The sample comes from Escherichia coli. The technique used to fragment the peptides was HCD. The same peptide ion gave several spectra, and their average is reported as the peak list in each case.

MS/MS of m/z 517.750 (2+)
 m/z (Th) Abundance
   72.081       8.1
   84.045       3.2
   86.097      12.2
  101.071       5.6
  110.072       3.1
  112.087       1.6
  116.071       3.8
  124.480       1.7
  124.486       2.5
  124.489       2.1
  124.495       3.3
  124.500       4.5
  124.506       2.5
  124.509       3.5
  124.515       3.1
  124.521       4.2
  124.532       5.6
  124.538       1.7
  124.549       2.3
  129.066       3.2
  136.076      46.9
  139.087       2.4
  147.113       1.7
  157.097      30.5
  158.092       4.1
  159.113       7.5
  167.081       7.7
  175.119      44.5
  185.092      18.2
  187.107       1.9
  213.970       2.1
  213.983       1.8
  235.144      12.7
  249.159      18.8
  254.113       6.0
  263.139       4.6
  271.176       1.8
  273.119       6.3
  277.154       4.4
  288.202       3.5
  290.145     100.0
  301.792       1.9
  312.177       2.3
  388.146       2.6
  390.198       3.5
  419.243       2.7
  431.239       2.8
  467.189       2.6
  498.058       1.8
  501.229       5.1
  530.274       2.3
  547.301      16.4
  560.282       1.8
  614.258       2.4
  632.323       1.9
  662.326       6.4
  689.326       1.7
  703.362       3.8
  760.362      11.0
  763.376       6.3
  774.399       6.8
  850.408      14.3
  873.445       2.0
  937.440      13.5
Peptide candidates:
  PSSTDQMLR (99%)
Modified residues: none | Molecular formula: C41H71N13O16S | Explained intensity: 39% | Bonds covered: 8 of 8 | Source protein: Sigma-E factor regulatory protein RseB (rseB, P0AFX9) | Organism: Escherichia coli | Stretches of unproven order: none
What each peak is: y1 = 175.119 | a2 = 157.097 | b2 = 185.092 | y4 = 547.301 | y7 = 850.408 | y8 = 937.440 | imm. L/I = 86.097 | b2-H2O = 167.081 | y5 = 662.326 | y6 = 763.376 | b3-H2O = 254.113 | imm. Q = 101.071 | y1-NH3 = 158.092 | y2 = 288.202 | imm. Q-NH3 = 84.045 | y3 = 419.243 | y4-NH3 = 530.274 | y2-NH3 = 271.176 | imm. R-NH3 = 112.087